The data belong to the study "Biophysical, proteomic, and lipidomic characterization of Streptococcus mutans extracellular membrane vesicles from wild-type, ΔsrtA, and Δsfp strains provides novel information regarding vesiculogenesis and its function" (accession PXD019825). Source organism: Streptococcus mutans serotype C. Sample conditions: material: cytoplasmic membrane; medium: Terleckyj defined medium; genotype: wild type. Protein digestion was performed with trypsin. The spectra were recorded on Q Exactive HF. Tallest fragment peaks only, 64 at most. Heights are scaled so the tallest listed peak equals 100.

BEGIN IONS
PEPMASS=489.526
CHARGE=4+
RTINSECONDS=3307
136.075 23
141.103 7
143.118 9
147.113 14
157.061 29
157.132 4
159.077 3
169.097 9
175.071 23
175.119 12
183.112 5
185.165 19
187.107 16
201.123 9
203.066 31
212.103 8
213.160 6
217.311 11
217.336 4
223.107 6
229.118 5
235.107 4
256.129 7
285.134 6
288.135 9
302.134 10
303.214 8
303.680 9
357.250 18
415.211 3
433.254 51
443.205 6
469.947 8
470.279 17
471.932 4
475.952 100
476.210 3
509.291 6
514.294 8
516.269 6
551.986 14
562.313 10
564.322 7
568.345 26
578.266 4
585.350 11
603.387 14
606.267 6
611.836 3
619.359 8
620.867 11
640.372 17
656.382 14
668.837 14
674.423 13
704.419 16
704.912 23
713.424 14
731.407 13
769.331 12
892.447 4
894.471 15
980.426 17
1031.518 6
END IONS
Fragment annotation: 147.113 y1 +K; 303.214 y2 +R; 713.424 y12²⁺; 475.952 y12³⁺; 514.294 y13³⁺ +D; 551.986 y14³⁺ +L; 203.066 b2 +SD; 302.134 b3 +V; 564.322 y9-NH3²⁺; 620.867 y10-NH3²⁺; 656.382 y11-NH3²⁺; 704.419 y12-H2O²⁺; 704.912 y12-NH3²⁺; 175.071 a2
Top candidate: SDVLDPALLRPGRFDRK
Confidence: fairly confident
Modifications: none
Backbone bonds with an ion: 6 of 16
Protein match: ATP-dependent zinc metalloprotease FtsH (ftsH, A0AAX1K1F0)
Precursor neutral mass: 1954.075 Da
Stretches of unproven order: S1-D2, P6-D15
Probable second peptide in the scan: MGTFHYYPNPLK, 3+, precursor 489.91. Ions: 357.250 y3; 568.345 y5; 731.407 y6; 894.471 y7